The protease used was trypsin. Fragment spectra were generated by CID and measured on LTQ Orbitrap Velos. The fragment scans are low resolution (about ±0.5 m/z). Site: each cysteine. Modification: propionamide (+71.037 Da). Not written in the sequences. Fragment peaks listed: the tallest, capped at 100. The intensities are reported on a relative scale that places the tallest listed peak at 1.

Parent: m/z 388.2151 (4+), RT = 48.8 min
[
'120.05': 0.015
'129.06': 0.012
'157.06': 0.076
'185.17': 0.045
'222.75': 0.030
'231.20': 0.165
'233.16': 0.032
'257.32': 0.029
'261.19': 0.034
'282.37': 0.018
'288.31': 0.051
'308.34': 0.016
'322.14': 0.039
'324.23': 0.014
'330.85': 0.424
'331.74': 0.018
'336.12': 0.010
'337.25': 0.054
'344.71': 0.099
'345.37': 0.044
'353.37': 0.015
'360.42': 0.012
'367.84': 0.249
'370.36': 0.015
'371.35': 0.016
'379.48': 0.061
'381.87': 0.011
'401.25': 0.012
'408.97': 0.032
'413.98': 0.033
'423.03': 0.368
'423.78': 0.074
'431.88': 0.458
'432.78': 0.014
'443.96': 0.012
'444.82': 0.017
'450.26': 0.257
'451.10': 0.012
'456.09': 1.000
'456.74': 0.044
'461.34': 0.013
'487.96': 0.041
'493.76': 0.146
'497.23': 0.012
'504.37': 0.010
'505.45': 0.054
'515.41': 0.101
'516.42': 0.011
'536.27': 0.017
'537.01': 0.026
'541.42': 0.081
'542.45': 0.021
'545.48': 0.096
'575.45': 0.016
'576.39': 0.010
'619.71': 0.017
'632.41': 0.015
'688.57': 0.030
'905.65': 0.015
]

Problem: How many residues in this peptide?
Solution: Length: 13 residues.

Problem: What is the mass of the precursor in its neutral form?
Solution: A neutral mass of 1548.831 Da follows from (m/z − 1.00728) × 4.

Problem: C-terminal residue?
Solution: The residue is lysine (K).

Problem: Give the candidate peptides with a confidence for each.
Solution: AIKDLFQSADWKK
Chance of being right: 0.99

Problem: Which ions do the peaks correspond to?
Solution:
185.17  b2
231.20  y3^2
257.32  y2-H2O
288.31  y7^3
337.25  y8^3
344.71  b6^2
367.84  y6^2
408.97  b7^2
431.88  y7^2
450.26  y11-H2O^3 or y11-NH3^3
456.09  y11^3
493.76  y12^3
505.45  y8^2
541.42  b5
542.45  b5 M+1
545.48  b10^2
688.57  b6

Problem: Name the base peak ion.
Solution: The ion y11^3 gives the peak at m/z 456.09; it corresponds to the last 11 residues (KDLFQSADWKK), charge 3+.

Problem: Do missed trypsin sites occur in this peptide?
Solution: The peptide has 2, after K3 and K12.

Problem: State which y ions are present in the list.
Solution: y3, y6, y7, y8, y11 and y12.

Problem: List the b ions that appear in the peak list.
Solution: b2, b5, b6, b7 and b10.